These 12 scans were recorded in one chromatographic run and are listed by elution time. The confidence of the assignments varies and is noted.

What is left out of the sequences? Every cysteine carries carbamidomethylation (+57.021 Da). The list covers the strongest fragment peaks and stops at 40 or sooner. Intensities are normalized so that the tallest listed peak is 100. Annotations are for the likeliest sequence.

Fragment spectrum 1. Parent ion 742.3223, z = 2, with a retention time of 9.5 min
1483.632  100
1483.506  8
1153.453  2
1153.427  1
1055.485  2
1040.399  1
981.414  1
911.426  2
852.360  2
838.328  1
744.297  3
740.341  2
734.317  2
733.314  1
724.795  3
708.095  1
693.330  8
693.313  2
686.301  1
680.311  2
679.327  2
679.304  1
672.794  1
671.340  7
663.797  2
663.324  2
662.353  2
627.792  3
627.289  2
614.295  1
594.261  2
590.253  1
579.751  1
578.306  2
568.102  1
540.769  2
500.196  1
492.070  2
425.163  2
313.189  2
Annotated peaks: 313.189: y3-H2O | 500.196: b5-H2O | 590.253: y10-NH3^2 | 614.295: y11-H3PO4^2 | 671.340: y6 | 693.330: prec-H3PO4^2 | 733.314: prec-H2O^2 | 838.328: y7 | 1153.453: b10 | 1483.632: prec
Top candidate: GTEETKS[+79.9663]PENPSK, probable, 90%
Mods: phosphorylation on S7; Formula: C57H95N16O28P; Monoisotopic mass: 1482.6239 Da; Mass error: +4.1 ppm; Precursor neutral mass: 1482.630 Da

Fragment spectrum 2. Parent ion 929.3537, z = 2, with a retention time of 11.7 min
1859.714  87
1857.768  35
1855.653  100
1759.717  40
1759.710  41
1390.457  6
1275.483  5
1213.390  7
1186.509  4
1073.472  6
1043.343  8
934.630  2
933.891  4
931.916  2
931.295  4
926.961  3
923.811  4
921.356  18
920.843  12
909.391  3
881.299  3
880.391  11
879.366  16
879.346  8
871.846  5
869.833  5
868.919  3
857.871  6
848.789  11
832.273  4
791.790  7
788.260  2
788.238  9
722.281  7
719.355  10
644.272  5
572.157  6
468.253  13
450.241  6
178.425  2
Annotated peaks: 450.241: y4-H2O | 468.253: y4 | 572.157: b5 | 788.238: b7 | 920.843: prec-NH3^2 | 1390.457: b12
Top candidate: S[+79.9663]TSSETDCNDNVPSHK, unlikely, 30%; or STSS[+79.9663]ETDCNDNVPSHK, unlikely, 15%; or STSSET[+79.9663]DCNDNVPSHK, unlikely, 10%
The site of the modification is ambiguous.
Precursor neutral mass: 1856.693 Da

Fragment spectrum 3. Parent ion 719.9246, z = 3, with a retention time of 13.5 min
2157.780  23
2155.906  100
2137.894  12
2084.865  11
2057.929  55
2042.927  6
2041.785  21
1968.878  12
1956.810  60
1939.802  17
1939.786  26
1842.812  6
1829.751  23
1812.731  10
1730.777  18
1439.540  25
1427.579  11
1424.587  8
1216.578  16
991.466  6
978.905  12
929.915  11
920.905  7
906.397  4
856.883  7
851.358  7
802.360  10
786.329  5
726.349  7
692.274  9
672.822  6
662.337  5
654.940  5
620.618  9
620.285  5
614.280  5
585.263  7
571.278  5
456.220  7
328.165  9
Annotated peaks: 726.349: y6
Top candidate: HIVS[+79.9663]NDSSDS[+79.9663]DDESHEPK, unlikely, 10%; or HIVSNDSS[+79.9663]DS[+79.9663]DDESHEPK, unlikely, 10%; or HIVS[+79.9663]NDSS[+79.9663]DSDDESHEPK, unlikely, 10%; or HIVS[+79.9663]NDS[+79.9663]SDSDDESHEPK, unlikely, 5%
The site of the modification is ambiguous.
Precursor neutral mass: 2156.752 Da

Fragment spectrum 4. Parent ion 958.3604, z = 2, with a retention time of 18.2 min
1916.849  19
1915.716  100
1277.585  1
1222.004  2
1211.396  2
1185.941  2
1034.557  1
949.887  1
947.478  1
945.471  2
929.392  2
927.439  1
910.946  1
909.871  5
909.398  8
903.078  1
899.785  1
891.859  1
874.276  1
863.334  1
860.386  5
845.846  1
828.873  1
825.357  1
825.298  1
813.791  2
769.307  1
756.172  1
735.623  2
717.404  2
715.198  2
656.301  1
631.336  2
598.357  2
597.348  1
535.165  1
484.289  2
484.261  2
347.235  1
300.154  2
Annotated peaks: 484.261: y4 | 597.348: y5 | 945.471: y9 | 1915.716: prec
Top candidate: AGYS[+79.9663]TDES[+79.9663]SSSSLHATR, unlikely, 10%; or AGY[+79.9663]STDES[+79.9663]SSSSLHATR, unlikely, 5%; or AGYST[+79.9663]DES[+79.9663]SSSSLHATR, unlikely, 5%; or AGYS[+79.9663]T[+79.9663]DESSSSSLHATR, unlikely, 5%
The site of the modification is ambiguous.
Precursor neutral mass: 1914.706 Da

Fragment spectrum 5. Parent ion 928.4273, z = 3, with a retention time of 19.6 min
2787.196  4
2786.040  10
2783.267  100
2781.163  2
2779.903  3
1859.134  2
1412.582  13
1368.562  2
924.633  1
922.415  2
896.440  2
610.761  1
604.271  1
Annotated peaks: 922.415: prec-H2O^3 | 1368.562: y12 | 2783.267: prec
Top candidate: DAAAHLQTSHKPSAEDAEGQS[+79.9663]PLSQK, possible, 45%; or DAAAHLQTSHKPSAEDAEGQSPLS[+79.9663]QK, unlikely, 10%
The site of the modification is ambiguous.
Precursor neutral mass: 2782.260 Da

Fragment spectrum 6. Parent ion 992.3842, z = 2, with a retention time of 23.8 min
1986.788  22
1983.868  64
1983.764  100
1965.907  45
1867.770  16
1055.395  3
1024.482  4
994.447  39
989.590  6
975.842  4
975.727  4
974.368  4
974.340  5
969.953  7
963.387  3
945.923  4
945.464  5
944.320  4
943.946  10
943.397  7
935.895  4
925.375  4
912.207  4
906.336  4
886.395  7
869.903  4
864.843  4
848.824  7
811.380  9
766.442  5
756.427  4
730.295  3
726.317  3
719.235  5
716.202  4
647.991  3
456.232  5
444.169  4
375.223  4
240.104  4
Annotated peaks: 375.223: y3 | 444.169: b5-H3PO4 | 716.202: b7 | 848.824: y14^2 | 906.336: y15^2 | 943.397: prec-H3PO4^2 | 1024.482: y8
Top candidate: TADSS[+79.9663]SSEDEEEYVVEK, unlikely, 35%; or TADS[+79.9663]SSSEDEEEYVVEK, unlikely, 25%; or TADSSSS[+79.9663]EDEEEYVVEK, unlikely, 20%; or TADSSS[+79.9663]SEDEEEYVVEK, unlikely, 10%
The site of the modification is ambiguous.
Precursor neutral mass: 1982.754 Da

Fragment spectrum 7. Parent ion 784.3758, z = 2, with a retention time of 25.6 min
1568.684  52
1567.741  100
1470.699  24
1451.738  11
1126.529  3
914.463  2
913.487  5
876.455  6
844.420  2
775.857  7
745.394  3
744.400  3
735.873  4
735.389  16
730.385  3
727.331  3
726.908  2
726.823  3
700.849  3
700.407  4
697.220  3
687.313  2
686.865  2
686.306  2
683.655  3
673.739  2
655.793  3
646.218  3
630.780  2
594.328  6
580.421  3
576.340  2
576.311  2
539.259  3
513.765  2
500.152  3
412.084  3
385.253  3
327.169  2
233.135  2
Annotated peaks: 385.253: y3 | 735.389: prec-H3PO4^2 | 745.394: b7 | 775.857: prec-NH3^2 | 1567.741: prec
Top candidate: GKQSSRTPCT[+79.9663]LPR, possible, 40%; or GKQS[+79.9663]SRTPCTLPR, unlikely, 10%; or GKQSS[+79.9663]RTPCTLPR, unlikely, 5%
The site of the modification is ambiguous.
Precursor neutral mass: 1566.737 Da

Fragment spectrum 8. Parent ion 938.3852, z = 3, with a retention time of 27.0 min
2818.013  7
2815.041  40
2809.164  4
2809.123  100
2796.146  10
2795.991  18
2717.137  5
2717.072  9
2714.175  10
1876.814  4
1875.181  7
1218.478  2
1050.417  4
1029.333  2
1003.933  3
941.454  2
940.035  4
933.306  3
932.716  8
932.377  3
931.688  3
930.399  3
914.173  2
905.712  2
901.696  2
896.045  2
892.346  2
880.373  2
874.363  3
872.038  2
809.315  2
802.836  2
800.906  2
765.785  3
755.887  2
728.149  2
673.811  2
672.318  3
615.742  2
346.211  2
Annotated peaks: 905.712: prec-H3PO4^3 | 930.399: b17-NH3^2 | 932.377: prec-H2O^3 | 932.716: prec-NH3^3 | 1050.417: y9 | 1218.478: y22^2 | 1876.814: b17
Top candidate: ITYTRSPDGDGVGNSY[+79.9663]IEDNDDDSK, unlikely, 20%; or ITYTRSPDGDGVGNS[+79.9663]YIEDNDDDSK, unlikely, 20%; or ITYTRS[+79.9663]PDGDGVGNSYIEDNDDDSK, unlikely, 15%
The site of the modification is ambiguous.
Precursor neutral mass: 2812.134 Da

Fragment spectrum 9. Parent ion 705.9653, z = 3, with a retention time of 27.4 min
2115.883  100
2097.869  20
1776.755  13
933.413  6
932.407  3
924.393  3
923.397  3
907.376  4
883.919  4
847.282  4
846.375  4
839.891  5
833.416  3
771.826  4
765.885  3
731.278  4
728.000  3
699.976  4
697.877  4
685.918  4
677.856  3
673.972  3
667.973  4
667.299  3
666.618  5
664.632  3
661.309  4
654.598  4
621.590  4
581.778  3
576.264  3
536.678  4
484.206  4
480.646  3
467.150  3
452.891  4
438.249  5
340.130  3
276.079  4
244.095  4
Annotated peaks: 340.130: b3 | 576.264: b11-H3PO4^2 | 839.891: y14-H3PO4^2 | 923.397: y15-H2O^2 | 932.407: y15^2 | 1776.755: y14 | 2115.883: prec
Top candidate: DHSPT[+79.9663]PSVFNSDEERYR, unlikely, 25%; or DHSPTPSVFNS[+79.9663]DEERYR, unlikely, 25%; or DHSPTPS[+79.9663]VFNSDEERYR, unlikely, 10%
The site of the modification is ambiguous.
Precursor neutral mass: 2114.874 Da

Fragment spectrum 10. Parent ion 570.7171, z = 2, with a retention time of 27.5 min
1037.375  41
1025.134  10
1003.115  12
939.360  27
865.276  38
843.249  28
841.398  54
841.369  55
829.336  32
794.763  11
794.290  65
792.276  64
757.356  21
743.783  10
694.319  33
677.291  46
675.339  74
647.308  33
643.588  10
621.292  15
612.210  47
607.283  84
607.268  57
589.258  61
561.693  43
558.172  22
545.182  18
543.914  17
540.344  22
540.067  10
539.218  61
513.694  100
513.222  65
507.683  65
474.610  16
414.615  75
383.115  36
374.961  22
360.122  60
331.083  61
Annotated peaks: 513.694: y8^2 | 558.172: y4 | 607.268: y5-H3PO4 | 792.276: y6 | 841.369: y7-H3PO4 | 865.276: b7 | 939.360: y7
Top candidate: NSFSFS[+79.9663]DEK, confident, 98%
Mods: phosphorylation on S6; Formula: C46H66N11O21P; Monoisotopic mass: 1139.4172 Da; Mass error: +2.1 ppm; Precursor neutral mass: 1139.420 Da

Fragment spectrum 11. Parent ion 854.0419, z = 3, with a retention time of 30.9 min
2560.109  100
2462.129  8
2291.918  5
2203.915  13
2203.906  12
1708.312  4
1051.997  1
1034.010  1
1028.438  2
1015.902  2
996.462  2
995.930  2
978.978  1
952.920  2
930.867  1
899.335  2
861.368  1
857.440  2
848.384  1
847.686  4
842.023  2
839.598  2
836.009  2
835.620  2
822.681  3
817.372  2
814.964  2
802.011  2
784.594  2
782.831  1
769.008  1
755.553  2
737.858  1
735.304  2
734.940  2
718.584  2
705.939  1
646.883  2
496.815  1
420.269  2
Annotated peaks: 782.831: y14^2 | 802.011: y23^3 | 996.462: b11 | 1028.438: y10 | 2203.906: y21 | 2560.109: prec
Top candidate: VGLSPDSPAGDRNS[+79.9663]VGSEGS[+79.9663]VGSIR, unlikely, 20%; or VGLSPDSPAGDRNS[+79.9663]VGSEGSVGS[+79.9663]IR, unlikely, 20%; or VGLSPDSPAGDRNS[+79.9663]VGS[+79.9663]EGSVGSIR, unlikely, 10%
The site of the modification is ambiguous.
Precursor neutral mass: 2559.104 Da

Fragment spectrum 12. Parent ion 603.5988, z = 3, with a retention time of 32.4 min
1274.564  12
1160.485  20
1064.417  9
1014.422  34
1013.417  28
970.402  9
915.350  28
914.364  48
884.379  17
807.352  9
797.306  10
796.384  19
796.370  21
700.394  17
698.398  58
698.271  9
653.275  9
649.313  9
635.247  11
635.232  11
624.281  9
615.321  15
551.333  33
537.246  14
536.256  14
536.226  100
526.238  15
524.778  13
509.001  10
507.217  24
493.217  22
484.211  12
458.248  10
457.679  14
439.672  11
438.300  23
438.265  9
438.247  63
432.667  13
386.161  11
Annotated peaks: 438.247: y4-H3PO4 | 457.679: b8^2 | 507.217: b9^2 | 536.226: y4 | 551.333: y5-H3PO4 | 649.313: y5 | 698.398: y6-H3PO4 | 796.370: y6 | 914.364: b8 | 1013.417: b9 | 1014.422: b9 iso1 | 1160.485: b10
Top candidate: ESTHQSEDVFLPS[+79.9663]PR, probable, 90%
Mods: phosphorylation on S13; Formula: C74H114N21O30P; Monoisotopic mass: 1807.7778 Da; Mass error: -1.8 ppm; Precursor neutral mass: 1807.775 Da

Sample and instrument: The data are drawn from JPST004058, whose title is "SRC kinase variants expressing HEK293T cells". Sample organism: Homo sapiens. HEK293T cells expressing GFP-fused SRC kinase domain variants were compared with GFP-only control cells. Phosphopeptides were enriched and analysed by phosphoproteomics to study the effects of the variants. The protein sample was treated with trypsin for digestion.